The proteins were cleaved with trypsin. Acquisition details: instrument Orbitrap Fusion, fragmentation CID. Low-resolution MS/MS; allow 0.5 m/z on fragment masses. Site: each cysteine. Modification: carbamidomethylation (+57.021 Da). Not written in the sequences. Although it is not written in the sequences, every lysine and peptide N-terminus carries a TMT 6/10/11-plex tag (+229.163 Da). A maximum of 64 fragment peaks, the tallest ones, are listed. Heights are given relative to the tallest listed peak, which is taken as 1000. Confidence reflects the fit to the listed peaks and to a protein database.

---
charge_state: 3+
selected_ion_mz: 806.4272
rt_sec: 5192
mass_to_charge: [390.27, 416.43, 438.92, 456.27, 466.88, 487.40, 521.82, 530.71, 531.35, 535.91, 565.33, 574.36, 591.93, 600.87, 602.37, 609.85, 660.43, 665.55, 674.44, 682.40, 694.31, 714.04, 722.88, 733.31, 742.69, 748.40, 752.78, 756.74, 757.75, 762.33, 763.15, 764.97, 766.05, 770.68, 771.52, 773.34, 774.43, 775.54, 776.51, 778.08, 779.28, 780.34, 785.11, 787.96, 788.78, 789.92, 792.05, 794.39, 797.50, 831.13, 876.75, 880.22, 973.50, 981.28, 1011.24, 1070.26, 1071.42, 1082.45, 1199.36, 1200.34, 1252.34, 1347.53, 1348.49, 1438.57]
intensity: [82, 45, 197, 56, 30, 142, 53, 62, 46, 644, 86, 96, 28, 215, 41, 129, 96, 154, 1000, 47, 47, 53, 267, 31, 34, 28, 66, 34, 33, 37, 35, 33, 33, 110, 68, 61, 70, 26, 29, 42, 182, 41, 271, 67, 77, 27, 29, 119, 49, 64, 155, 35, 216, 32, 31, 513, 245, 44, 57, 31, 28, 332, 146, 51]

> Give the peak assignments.
* 456.27 = y4
* 682.40 = y6
* 779.28 = y7
* 390.27 = y7 2+
* 438.92 = y8 2+
* 973.50 = y9
* 487.40 = y9 2+
* 1070.26 = y10
* 535.91 = y10 2+
* 794.39 = y15 2+
* 694.31 = b4
* 530.71 = b7 2+
* 574.36 = b8 2+
* 609.85 = b9 2+
* 1347.53 = b10
* 674.44 = b10 2+
* 722.88 = b11 2+
* 981.28 = b16 2+
* 565.33 = b8-H2O 2+
* 785.11 = y15-H2O 2+ or y15-NH3 2+
* 780.34 = y7 iso1
* 1071.42 = y10 iso1
* 1348.49 = b10 iso1

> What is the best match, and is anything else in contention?
YSTLHTQSAEPPPPPEPARI
Assignment confidence: 0.99

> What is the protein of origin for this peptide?
CD99 antigen-like protein 2 (CD99L2, Q8TCZ2), residues 243 to 262.

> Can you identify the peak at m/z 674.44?
m/z 674.44 is due to b10 2+, that is, the first 10 residues (YSTLHTQSAE), charge 2+.

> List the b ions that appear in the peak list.
b4, b7, b8, b9, b10, b11 and b16.